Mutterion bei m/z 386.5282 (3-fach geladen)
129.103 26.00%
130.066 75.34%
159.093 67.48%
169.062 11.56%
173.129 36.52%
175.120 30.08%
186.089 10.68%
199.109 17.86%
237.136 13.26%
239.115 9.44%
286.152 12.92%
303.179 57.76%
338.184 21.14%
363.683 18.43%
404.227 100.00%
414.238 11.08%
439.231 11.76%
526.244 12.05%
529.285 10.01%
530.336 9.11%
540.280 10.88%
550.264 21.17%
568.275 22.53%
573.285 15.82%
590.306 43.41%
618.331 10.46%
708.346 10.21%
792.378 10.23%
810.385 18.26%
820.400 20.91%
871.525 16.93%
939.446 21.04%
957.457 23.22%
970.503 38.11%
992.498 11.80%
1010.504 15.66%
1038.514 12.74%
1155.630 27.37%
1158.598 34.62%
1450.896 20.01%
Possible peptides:
#1 TVHTEWTQR [99%]
Formula: C50H76N16O16
Error: +0.2 ppm
Matched intensity: 57%
Backbone bonds with an ion: 7 of 8
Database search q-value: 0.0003
Source protein: Acylamino-acid-releasing enzyme (APEH, P13798)
Species: Homo sapiens
Measured neutral mass: 1156.563 Da
Assignments: {"175.120": "y1", "303.179": "y2", "404.227": "y3", "590.306": "y4", "820.400": "y6", "957.457": "y7", "338.184": "b3", "439.231": "b4", "568.275": "b5", "286.152": "y2-17", "573.285": "y4-17", "939.446": "y7-18", "1038.514": "y8-18", "550.264": "b5-18", "173.129": "a2", "540.280": "a5", "237.136": "int VH", "239.115": "int HT", "159.093": "immonium W"}

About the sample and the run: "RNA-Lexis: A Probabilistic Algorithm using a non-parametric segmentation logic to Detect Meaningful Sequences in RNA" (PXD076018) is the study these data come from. Sample organism: Homo sapiens. enzyme=trypsin. Instrument = Orbitrap Exploris 480. Fragment peaks have been charge-reduced to 1+ wherever their charge could be determined.